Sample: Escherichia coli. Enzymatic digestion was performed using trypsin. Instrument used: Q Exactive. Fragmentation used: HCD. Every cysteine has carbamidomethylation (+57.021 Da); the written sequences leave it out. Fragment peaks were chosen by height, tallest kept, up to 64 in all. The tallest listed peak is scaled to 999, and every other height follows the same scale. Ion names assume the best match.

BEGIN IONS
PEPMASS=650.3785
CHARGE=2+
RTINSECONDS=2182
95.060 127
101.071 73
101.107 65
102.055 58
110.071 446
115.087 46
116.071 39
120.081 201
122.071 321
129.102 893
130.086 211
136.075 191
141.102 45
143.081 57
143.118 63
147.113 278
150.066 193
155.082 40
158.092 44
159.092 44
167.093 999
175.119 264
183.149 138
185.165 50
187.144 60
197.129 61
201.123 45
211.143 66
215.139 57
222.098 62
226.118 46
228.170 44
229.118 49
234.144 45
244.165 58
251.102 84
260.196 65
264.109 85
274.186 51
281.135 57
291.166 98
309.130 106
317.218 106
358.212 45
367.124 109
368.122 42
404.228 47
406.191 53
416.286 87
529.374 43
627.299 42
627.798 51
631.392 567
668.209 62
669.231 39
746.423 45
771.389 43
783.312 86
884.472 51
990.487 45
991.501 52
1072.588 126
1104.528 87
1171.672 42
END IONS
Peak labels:
mz,ion
147.113,y1
260.196,y2
317.218,y3
416.286,y4
529.374,y5
1072.588,y10
228.170,b2
771.389,b7
884.472,b8
129.102,y1-18
130.086,y1-17
211.143,b2-17
101.107,a1
102.055,Imm-E
Sequence: KVGEEVEIVGIK
Certainty: near certain, 99%
Modifications: none; Share of listed intensity explained: 27%; Backbone bonds with an ion: 6 of 11; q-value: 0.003; Specificity: one end was not made by the enzyme